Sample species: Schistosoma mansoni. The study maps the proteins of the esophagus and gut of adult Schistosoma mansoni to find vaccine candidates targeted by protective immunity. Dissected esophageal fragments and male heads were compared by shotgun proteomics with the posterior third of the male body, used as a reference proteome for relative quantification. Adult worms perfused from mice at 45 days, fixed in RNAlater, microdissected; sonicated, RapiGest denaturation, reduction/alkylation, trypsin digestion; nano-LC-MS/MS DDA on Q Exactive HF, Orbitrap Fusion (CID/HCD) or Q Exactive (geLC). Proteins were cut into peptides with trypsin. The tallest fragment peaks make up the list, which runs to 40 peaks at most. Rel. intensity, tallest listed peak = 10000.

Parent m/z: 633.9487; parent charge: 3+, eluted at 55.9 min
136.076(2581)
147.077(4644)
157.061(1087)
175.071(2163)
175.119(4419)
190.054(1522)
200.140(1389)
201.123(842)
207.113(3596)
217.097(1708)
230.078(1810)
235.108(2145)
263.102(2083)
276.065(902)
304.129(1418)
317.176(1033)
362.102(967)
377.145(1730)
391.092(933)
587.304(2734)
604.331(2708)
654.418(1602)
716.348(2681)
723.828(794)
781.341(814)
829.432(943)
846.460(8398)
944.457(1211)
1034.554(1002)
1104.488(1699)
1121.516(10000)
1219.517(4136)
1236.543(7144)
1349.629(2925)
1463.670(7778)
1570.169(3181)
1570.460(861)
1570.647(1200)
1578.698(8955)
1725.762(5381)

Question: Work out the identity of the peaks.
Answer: 175.119 [y1 +R]; 604.331 [y4 +SWR]; 846.460 [y6 +LE]; 1121.516 [y8 +C(+57.02)D]; 1236.543 [y9 +D]; 1349.629 [y10 +I]; 1463.670 [y11 +N]; 1578.698 [y12 +D]; 1725.762 [y13 +F]; 175.071 [b2 +SS]; 587.304 [y4-NH3]; 716.348 [y5-NH3]; 829.432 [y6-NH3]; 944.457 [y7-NH3]; 1104.488 [y8-NH3]; 1219.517 [y9-NH3]; 723.828 [y11-NH3²⁺]; 781.341 [y12-NH3²⁺]; 157.061 [b2-H2O]; 304.129 [b3-H2O]; 147.077 [a2]; 207.113 [internal SF-CO]; 217.097 [internal SF-H2O]; 230.078 [internal DN]; 235.108 [internal SF]; 263.102 [internal FD]; 276.065 [internal DC(+57.02)]; 377.145 [internal FDN]; 391.092 [internal DC(+57.02)D]

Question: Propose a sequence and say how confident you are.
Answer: SSFDNIDC(+57.02)DLESWRR [99%]

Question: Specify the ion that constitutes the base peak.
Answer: The peak at m/z 1121.516 comes from y8, that is, the last 8 residues (CDLESWRR), charge 1+.

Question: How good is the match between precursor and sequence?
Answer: The error is +1.3 ppm, given a calculated m/z of 633.9479.

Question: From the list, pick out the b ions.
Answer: b2.